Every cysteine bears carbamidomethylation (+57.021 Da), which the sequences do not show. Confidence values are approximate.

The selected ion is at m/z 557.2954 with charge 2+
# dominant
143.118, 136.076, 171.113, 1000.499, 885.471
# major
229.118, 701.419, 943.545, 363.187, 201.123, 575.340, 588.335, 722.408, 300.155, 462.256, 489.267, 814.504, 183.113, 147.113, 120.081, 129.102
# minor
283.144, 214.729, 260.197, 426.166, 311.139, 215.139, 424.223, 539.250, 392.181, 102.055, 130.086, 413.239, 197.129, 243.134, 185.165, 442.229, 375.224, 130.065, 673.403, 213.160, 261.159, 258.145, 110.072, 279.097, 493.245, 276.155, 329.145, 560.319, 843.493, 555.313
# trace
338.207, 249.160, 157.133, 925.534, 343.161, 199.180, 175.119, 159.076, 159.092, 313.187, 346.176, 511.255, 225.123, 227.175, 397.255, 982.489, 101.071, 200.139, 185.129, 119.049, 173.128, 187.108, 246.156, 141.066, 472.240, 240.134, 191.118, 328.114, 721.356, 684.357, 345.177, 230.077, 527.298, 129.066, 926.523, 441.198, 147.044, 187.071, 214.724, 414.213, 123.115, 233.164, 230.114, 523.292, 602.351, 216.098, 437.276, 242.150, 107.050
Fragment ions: 102.055 Imm-E; 120.081 Imm-F; 129.102 y1-18; 130.086 y1-17; 136.076 Imm-Y; 147.113 y1; 185.165 internal IV-28; 187.108 internal VS; 201.123 a2; 213.160 internal IV; 229.118 b2; 233.164 internal FI-28; 258.145 y2-18; 261.159 internal FI; 276.155 y2; 279.097 internal DY; 283.144 internal YF-28; 311.139 internal YF; 345.177 y3-18; 363.187 y3; 392.181 b3; 424.223 internal YFI; 426.166 internal DYF; 462.256 y4; 511.255 a4; 523.292 internal YFIV; 539.250 b4; 575.340 y5; 722.408 y6; 885.471 y7; 982.489 y8-18; 1000.499 y8
Possible peptides:
#1 IDYFIVSEK | 99%
Mods: none | Calculated monoisotopic mass: 1112.5754 Da | Cleavages seen: 8 of 8 | Order not shown by the fragments: none

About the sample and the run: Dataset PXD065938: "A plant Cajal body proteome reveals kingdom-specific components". Organism of origin: Nicotiana benthamiana. Conditions of this sample: material: leaf; extract: streptavidin-enriched biotinylated proteins; treatment: biotin labelling; method: Q Exactive HF, top7; pooled peak list. Protease used: trypsin. Where isotope peaks gave a fragment's charge, it was converted to its singly charged m/z.